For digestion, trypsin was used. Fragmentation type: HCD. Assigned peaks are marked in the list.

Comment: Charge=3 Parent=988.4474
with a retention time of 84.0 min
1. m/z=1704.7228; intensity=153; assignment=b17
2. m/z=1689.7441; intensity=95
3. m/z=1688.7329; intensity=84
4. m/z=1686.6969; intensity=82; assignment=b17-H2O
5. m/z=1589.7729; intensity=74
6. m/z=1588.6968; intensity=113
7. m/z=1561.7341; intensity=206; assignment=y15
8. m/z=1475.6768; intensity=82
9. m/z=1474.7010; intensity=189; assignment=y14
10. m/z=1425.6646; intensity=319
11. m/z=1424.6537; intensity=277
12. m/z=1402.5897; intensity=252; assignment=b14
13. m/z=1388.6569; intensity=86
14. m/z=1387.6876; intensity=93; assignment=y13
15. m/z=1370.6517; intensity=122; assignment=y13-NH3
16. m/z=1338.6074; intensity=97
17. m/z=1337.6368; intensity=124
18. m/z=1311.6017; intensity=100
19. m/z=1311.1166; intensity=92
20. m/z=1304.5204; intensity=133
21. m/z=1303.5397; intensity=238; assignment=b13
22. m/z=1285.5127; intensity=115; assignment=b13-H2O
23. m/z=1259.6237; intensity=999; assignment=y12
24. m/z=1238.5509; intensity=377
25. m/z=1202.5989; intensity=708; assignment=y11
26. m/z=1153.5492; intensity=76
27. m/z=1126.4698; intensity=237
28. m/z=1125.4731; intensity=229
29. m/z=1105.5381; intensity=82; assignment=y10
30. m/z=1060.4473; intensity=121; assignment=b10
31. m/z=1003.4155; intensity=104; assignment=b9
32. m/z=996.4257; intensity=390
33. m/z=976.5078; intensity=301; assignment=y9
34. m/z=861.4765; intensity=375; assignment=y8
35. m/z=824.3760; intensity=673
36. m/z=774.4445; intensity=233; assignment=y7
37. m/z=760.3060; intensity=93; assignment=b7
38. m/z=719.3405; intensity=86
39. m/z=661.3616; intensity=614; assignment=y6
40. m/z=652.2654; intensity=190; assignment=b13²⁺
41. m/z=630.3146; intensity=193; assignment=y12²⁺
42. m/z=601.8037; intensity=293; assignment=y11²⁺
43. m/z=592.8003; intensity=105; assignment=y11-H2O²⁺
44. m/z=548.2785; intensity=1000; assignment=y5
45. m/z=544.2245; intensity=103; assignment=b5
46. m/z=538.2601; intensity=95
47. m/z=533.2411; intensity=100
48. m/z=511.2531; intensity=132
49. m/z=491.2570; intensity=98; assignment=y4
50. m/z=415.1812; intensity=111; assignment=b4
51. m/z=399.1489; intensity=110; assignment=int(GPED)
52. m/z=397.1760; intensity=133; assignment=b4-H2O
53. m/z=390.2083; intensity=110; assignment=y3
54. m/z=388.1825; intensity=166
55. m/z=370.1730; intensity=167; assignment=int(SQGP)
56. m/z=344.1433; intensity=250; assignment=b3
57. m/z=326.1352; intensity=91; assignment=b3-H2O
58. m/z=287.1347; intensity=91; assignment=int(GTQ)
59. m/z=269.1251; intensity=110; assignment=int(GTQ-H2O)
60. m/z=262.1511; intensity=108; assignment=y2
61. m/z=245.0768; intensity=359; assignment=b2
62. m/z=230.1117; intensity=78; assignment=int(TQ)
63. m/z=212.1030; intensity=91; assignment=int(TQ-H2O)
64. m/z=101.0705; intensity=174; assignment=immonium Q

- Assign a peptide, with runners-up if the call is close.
  EDVAEDTKDGGGEVSSQGPEDSLLGTQSR - 0.99

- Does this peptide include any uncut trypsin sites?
  1 found, after K8.

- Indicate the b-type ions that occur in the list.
  b2, b3, b4, b5, b7, b9, b10, b13, b14 and b17.

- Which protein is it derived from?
  GEM-interacting protein (GMIP, Q9P107), residues 834 to 862.

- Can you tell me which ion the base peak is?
  The ion y5 accounts for m/z 548.2785: the last 5 residues (GTQSR), charge 1+.